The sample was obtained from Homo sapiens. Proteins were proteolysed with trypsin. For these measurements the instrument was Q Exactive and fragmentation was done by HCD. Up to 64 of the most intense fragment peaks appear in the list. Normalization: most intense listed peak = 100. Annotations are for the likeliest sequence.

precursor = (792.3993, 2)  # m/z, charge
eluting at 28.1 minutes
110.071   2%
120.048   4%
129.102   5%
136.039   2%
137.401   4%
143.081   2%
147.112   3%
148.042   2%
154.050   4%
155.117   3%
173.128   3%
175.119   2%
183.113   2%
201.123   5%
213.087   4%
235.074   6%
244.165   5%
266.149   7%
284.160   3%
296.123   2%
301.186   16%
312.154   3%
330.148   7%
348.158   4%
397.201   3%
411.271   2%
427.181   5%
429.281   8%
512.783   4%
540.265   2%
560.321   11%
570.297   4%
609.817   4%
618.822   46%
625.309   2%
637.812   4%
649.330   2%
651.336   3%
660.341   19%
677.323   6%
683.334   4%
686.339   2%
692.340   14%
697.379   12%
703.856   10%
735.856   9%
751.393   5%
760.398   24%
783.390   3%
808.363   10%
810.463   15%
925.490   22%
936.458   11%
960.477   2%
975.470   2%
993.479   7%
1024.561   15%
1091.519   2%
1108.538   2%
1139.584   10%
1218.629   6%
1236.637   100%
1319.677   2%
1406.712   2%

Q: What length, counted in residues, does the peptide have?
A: The peptide has 14 residues.

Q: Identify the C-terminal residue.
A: The residue is lysine (K).

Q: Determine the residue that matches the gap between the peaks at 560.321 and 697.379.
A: The observed gap, 137.058, agrees with the residue mass of histidine (H), 137.059.

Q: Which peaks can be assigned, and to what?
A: 147.112 is y1 +K, 244.165 is y2 +P, 301.186 is y3 +G, 429.281 is y4 +K, 560.321 is y5 +M, 697.379 is y6 +H, 810.463 is y7 +L, 925.490 is y8 +D, 1024.561 is y9 +V, 512.783 is y9++, 1139.584 is y10 +D, 570.297 is y10++, 1236.637 is y11 +P, 618.822 is y11++, 692.340 is y12++ +M(+15.99), 735.856 is y13++ +S, 201.123 is b2 +IS, 348.158 is b3 +M(+15.99), 129.102 is y1-H2O, 284.160 is y3-NH3, 411.271 is y4-H2O, 1218.629 is y11-H2O, 609.817 is y11-H2O++, 1319.677 is y12-CH4SO, 660.341 is y12-CH4SO++, 683.334 is y12-H2O++, 1406.712 is y13-CH4SO, 703.856 is y13-CH4SO++, 183.113 is b2-H2O, 330.148 is b3-H2O, 960.477 is b9-CH4SO, 1091.519 is b10-CH4SO, 173.128 is a2, 760.398 is prec-CH4SO++, 783.390 is prec-H2O++, 213.087 is int. PD, 235.074 is int. SM(+15.99), 312.154 is int. PDV, 397.201 is int. HMK, 427.181 is int. PDVD, 540.265 is int. PDVDL, 677.323 is int. PDVDLH, 110.071 is imm(H)

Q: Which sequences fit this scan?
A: ISM(+15.99)PDVDLHMKGPK, confident, 99%